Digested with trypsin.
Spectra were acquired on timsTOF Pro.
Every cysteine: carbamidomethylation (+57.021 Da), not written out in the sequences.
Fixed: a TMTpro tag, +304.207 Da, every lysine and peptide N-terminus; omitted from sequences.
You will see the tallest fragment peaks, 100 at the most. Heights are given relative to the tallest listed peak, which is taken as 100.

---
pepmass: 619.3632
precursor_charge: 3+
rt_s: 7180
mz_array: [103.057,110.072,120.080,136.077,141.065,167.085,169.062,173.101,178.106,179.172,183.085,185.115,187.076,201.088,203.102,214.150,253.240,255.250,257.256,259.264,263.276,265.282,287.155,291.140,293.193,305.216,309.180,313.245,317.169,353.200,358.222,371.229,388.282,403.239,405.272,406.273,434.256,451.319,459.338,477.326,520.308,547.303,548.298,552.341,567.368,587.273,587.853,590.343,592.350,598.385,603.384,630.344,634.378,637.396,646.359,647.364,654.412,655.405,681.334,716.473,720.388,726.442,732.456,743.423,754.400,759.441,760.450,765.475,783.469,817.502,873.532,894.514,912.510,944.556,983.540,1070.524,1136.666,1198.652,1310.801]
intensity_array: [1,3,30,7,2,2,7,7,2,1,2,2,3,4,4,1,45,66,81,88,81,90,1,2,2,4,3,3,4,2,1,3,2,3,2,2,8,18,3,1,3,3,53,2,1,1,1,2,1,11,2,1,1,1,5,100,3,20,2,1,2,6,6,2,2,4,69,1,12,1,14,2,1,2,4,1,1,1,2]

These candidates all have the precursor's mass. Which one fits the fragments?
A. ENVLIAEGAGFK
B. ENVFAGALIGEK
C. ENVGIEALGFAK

Selected: A, ENVLIAEGAGFK. Matching the b and y ions to the spectrum gives 13 for A, 5 for B and 6 for C.

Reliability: near certain
Fragment assignments: imm F 120.080; b1+ 434.256; y1+ 451.319; a2+ 520.308; b2+ 548.298; y2+ 598.385; b3-NH3+ 630.344; y3-H2O+ 637.396; b3+ 647.364; y3+ 655.405; y4+ 726.442; a4+ 732.456; b4-NH3+ 743.423; b4+ 760.450; y5+ 783.469; b5+ 873.532; y6+ 912.510; b6+ 944.556; y7+ 983.540